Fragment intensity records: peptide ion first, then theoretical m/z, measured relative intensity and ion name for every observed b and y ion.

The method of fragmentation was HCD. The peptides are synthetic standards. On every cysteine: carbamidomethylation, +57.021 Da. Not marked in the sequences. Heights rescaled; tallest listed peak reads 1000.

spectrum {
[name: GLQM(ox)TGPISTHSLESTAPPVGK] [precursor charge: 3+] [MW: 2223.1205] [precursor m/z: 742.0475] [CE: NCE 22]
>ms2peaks
"147.113","32" "y1"
"171.113","112" "b2"
"204.134","38" "y2"
"299.171","192" "b3"
"446.207","176" "b4"
"497.308","560" "y5"
"547.254","153" "b5"
"568.345","34" "y6"
"604.276","55" "b6"
"611.825","30" "y12(2+)"
"662.349","45" "y13(2+)"
"705.865","571" "y14(2+)"
"734.859","81" "b14(2+)"
"756.425","128" "y8"
"810.933","436" "y16(2+)"
"814.413","135" "b8"
"839.444","1000" "y17(2+)"
"864.417","107" "b17(2+)"
"885.468","53" "y9"
"889.968","710" "y18(2+)"
"963.485","952" "y19(2+)"
"1027.515","221" "y20(2+)"
}

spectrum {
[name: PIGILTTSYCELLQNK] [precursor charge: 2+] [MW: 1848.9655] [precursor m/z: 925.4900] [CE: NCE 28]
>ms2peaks
"147.113","46" "y1"
"211.144","368" "b2"
"261.156","286" "y2"
"268.166","841" "b3"
"381.250","1000" "b4"
"389.214","270" "y3"
"494.334","511" "b5"
"502.298","285" "y4"
"595.381","205" "b6"
"615.382","146" "y5"
"678.827","16" "y11(2+)"
"696.429","77" "b7"
"735.369","29" "y12(2+)"
"744.425","101" "y6"
"783.461","53" "b8"
"791.911","11" "y13(2+)"
"820.422","41" "y14(2+)"
"876.964","49" "y15(2+)"
"904.456","210" "y7"
"946.524","21" "b9"
"1067.519","218" "y8"
"1106.555","24" "b10"
"1154.551","371" "y9"
"1235.598","78" "b11"
"1255.599","487" "y10"
"1348.682","93" "b12"
"1356.646","881" "y11"
"1461.766","60" "b13"
"1469.730","763" "y12"
"1582.815","62" "y13"
"1589.824","44" "b14"
"1639.836","316" "y14"
"1752.920","17" "y15"
}

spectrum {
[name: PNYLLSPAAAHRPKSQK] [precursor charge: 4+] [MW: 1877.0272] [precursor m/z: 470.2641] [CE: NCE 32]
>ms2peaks
"147.113","131" "y1"
"212.103","271" "b2"
"275.171","25" "y2"
"294.175","31" "y7(3+)"
"362.203","70" "y3"
"375.166","570" "b3"
"397.563","538" "y11(3+)"
"426.574","37" "y12(3+)"
"431.235","25" "b12(3+)"
"440.759","117" "y7(2+)"
"476.278","160" "y8(2+)"
"488.250","516" "b4"
"511.796","501" "y9(2+)"
"547.315","649" "y10(2+)"
"587.351","193" "y5"
"595.841","1000" "y11(2+)"
"601.334","220" "b5"
"639.357","302" "y12(2+)"
"688.366","104" "b6"
"695.899","63" "y13(2+)"
"743.452","54" "y6"
"880.511","90" "y7"
"951.548","47" "y8"
"1022.585","48" "y9"
"1093.623","23" "y10"
}

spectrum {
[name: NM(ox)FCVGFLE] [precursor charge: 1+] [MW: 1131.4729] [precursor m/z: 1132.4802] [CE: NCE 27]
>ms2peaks
"261.145","67" "y2"
"262.086","1000" "b2"
"409.154","959" "b3"
"465.234","58" "y4"
"564.303","153" "y5"
"569.185","979" "b4"
"668.253","462" "b5"
"724.333","417" "y6"
"725.275","373" "b6"
"871.402","215" "y7"
"872.343","563" "b7"
"985.427","274" "b8"
}

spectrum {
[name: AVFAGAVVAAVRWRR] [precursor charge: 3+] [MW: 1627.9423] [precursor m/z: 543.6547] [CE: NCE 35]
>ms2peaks
"171.113","343" "b2"
"175.119","1000" "y1"
"318.181","200" "b3"
"446.240","19" "b5"
"457.775","54" "y7(2+)"
"507.309","108" "y8(2+)"
"517.299","27" "y3"
"556.844","143" "y9(2+)"
"592.362","124" "y10(2+)"
"620.873","983" "y11(2+)"
"656.391","800" "y12(2+)"
"715.414","62" "b8"
"729.926","976" "y13(2+)"
}

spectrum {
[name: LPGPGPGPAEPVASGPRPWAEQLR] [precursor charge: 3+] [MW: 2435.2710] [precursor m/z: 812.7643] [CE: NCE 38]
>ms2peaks
"175.119","463" "y1"
"211.144","148" "b2"
"268.166","115" "b3"
"288.203","50" "y2"
"416.262","136" "y3"
"422.240","30" "b5"
"576.314","34" "b7"
"605.328","38" "y10(2+)"
"616.341","41" "y5"
"648.844","33" "y11(2+)"
"684.363","52" "y12(2+)"
"769.410","74" "b17(2+)"
"782.423","1000" "y14(2+)"
"846.944","190" "y15(2+)"
"873.446","51" "b10"
"882.463","152" "y16(2+)"
"899.473","177" "y7"
"930.989","471" "y17(2+)"
"959.500","429" "y18(2+)"
"1008.026","457" "y19(2+)"
"1036.537","410" "y20(2+)"
"1085.064","119" "y21(2+)"
"1113.574","276" "y22(2+)"
}

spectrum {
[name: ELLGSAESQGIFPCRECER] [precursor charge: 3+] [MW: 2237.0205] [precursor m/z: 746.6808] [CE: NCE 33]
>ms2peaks
"175.119","230" "y1"
"243.134","409" "b2"
"503.713","83" "y7(2+)"
"577.247","86" "y8(2+)"
"662.300","162" "y10(2+)"
"726.330","86" "y11(2+)"
"769.846","323" "y12(2+)"
"834.367","288" "y13(2+)"
"869.885","330" "y14(2+)"
"913.401","253" "y15(2+)"
"941.912","1000" "y16(2+)"
"998.454","470" "y17(2+)"
}

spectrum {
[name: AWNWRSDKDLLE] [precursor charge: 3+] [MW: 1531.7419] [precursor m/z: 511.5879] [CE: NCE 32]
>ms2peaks
"148.060","470" "y1"
"258.124","400" "b2"
"261.145","270" "y2"
"372.167","40" "b3"
"410.208","28" "y7(2+)"
"488.259","51" "y8(2+)"
"580.268","171" "b9(2+)"
"581.299","172" "y9(2+)"
"636.810","122" "b10(2+)"
"638.320","1000" "y10(2+)"
"714.347","27" "b5"
"731.360","284" "y11(2+)"
"732.377","57" "y6"
"819.409","31" "y7"
"916.406","36" "b7"
}

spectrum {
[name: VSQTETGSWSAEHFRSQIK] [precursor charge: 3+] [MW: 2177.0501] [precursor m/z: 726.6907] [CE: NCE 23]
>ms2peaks
"147.113","28" "y1"
"187.108","140" "b2"
"315.166","56" "b3"
"416.214","124" "b4"
"545.257","136" "b5"
"694.857","127" "y11(2+)"
"766.884","336" "y13(2+)"
"817.408","638" "y14(2+)"
"881.929","518" "y15(2+)"
"932.453","1000" "y16(2+)"
"996.482","220" "y17(2+)"
"1039.998","240" "y18(2+)"
}

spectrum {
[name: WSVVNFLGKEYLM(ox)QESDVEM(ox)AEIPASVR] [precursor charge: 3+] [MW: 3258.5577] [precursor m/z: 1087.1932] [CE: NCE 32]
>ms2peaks
"175.119","143" "y1"
"274.119","119" "b2"
"274.187","51" "y2"
"373.187","80" "b3"
"432.257","30" "y4"
"472.255","37" "b4"
"529.309","1000" "y5"
"642.393","193" "y6"
"771.436","155" "y7"
"842.473","182" "y8"
"964.467","28" "b16(2+)"
"989.508","111" "y9"
"1118.551","154" "y10"
"1217.620","66" "y11"
"1323.673","41" "b11"
"1332.646","46" "y12"
"1394.662","57" "y24(2+)"
"1419.678","86" "y13"
"1436.757","53" "b12"
}

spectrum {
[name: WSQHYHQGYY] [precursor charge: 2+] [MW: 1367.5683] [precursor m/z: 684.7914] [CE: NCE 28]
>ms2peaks
"182.081","354" "y1"
"274.119","116" "b2"
"345.145","385" "y2"
"402.166","91" "y3"
"402.177","91" "b3"
"420.183","199" "b6(2+)"
"484.206","425" "y7(2+)"
"484.212","425" "b7(2+)"
"512.723","1000" "b8(2+)"
"530.225","219" "y4"
"539.236","324" "b4"
"548.236","97" "y8(2+)"
"591.752","335" "y9(2+)"
"594.255","871" "b9(2+)"
"667.283","489" "y5"
"702.299","245" "b5"
"830.347","320" "y6"
"839.358","519" "b6"
"967.406","574" "y7"
"967.417","574" "b7"
"1024.438","261" "b8"
"1095.464","115" "y8"
"1182.496","303" "y9"
"1187.502","102" "b9"
}

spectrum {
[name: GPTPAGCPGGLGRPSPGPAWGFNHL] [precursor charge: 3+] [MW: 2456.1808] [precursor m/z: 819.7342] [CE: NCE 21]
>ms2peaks
"155.081","140" "b2"
"256.129","507" "b3"
"269.161","35" "y2"
"424.219","78" "b5"
"481.241","31" "b6"
"587.294","46" "y5"
"589.790","45" "b13(2+)"
"641.271","169" "b7"
"718.365","48" "y13(2+)"
"746.876","80" "y14(2+)"
"773.373","50" "y6"
"807.396","32" "b18(2+)"
"908.966","531" "y18(2+)"
"965.451","48" "b11"
"988.981","124" "y19(2+)"
"1017.492","297" "y20(2+)"
"1053.010","127" "y21(2+)"
"1095.021","58" "b23(2+)"
"1095.537","89" "y10"
"1101.537","1000" "y22(2+)"
"1152.061","201" "y23(2+)"
}

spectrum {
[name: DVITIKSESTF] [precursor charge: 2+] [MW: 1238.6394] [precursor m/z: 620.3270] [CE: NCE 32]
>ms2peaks
"166.086","658" "y1"
"215.103","1000" "b2"
"267.134","220" "y2"
"328.187","193" "b3"
"354.166","28" "y3"
"429.234","236" "b4"
"483.209","8" "y4"
"542.318","37" "b5"
"570.241","30" "y5"
"698.336","501" "y6"
"757.445","26" "b7"
"811.420","320" "y7"
"886.488","29" "b8"
"912.467","602" "y8"
"973.520","35" "b9"
"1025.551","227" "y9"
"1074.568","9" "b10"
}